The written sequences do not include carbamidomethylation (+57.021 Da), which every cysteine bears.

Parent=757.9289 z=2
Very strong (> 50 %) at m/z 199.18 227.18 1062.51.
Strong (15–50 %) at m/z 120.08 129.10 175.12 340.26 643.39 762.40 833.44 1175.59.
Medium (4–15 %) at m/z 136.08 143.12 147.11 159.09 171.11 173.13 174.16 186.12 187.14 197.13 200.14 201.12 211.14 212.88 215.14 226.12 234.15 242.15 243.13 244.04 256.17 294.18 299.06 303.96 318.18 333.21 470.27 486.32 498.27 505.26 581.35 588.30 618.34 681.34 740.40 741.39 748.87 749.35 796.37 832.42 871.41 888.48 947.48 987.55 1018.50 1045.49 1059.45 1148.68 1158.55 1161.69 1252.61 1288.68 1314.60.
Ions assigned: 147.11 (y1); 234.15 (y2); 333.21 (y3); 505.26 (y5); 618.34 (y6); 762.40 (y8); 833.44 (y9); 947.48 (y10); 1062.51 (y11); 1175.59 (y12); 588.30 (y12^2); 1288.68 (y13); 227.18 (b2); 340.26 (b3); 129.10 (y1-18); 1158.55 (y12-17); 199.18 (a2); 143.12 (int LG-28); 171.11 (int LG); 173.13 (int SL-28); 201.12 (int SL)
Putative peptide: LLLIN[Deamidated]NAGSLGDVSK
Certainty: 85%
Alternative assignments: LLLINN[Deamidated]AGSLGDVSK (prob. 15%)
Localization is not certain.
Formula: C66H115N17O23
Calculated monoisotopic mass: 1513.8352 Da
Bonds covered: 11 of 14
Protein match: Sepiapterin reductase (SPR, P35270)
Location: 95-109
Taxon: Homo sapiens
Measured neutral mass: 1513.843 Da

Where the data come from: Taxonomy: Homo sapiens. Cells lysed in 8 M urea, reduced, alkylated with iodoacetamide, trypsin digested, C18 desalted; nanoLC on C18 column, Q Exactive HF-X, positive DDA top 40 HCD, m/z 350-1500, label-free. Sample details: strain: RD cell line; EV-A71 strain H; material: cells; medium: DMEM with 2% FBS; treatment: EV-A71 infection + vehicle (PBS); dose: MOI 0.01; time: 24 h. Digestion: trypsin. Fragmentation used: HCD.